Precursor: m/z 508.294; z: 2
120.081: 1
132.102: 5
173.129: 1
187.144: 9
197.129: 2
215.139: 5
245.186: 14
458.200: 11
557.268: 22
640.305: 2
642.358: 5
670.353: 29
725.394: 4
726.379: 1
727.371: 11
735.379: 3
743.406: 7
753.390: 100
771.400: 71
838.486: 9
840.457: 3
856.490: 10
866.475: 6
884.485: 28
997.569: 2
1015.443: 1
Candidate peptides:
  REGDVITII (prob. 0.75)
  REGDVLTLL (prob. 0.25)
The I/L forms fit the peaks equally well.
Observed mass: 1014.573 Da
Explained peaks for the leading candidate: [(132.102, "y1"), (245.186, "y2"), (458.200, "b4"), (557.268, "b5"), (670.353, "b6"), (771.400, "b7"), (884.485, "b8"), (753.390, "b7-H2O"), (866.475, "b8-H2O"), (642.358, "a6"), (743.406, "a7"), (856.490, "a8"), (187.144, "internal-IT-CO"), (197.129, "internal-IT-H2O"), (215.139, "internal-IT")]

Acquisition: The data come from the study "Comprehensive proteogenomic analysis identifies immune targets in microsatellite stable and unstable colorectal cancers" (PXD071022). The sample was prepared from Homo sapiens. Sample details: material: primary tumor tissue (colon); clinical group: colorectal adenocarcinoma; extract: HLA class I peptides (W6/32 immunoprecipitation). The peptides were measured without protease digestion. Tandem mass spectra were obtained on Orbitrap Ascend.